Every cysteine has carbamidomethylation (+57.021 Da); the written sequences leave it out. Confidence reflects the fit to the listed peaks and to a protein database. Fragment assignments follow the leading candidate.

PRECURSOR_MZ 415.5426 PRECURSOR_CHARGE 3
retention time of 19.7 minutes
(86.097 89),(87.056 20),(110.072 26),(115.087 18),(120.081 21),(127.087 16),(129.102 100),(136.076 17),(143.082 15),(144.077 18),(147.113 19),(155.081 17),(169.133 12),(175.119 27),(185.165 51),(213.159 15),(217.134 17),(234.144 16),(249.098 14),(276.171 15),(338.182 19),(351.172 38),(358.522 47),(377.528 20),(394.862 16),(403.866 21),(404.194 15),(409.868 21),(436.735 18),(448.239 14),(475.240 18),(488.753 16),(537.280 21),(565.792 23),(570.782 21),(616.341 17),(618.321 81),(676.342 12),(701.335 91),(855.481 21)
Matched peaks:
701.335	y5
358.522	y8³⁺
351.172	y5²⁺
175.119	y1
110.072	Imm-H
565.792	y9²⁺
120.081	Imm-F
409.868	parent-NH3³⁺
537.280	y8²⁺
87.056	a1
377.528	y9³⁺
338.182	y2
475.240	y3
144.077	a2
136.076	Imm-Y
488.753	y7²⁺
Candidate sequences:
1. NGPFKPEHYR | 99%
Calculated mass: 1243.6098 Da
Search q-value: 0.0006

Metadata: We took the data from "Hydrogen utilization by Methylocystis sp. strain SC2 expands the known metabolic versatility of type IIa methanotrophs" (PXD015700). Sampled organism(s): Methylocystis hydrogenophila. Sample conditions: strain: SC2; material: cells. Proteins were proteolysed with trypsin. The instrument used was Q Exactive.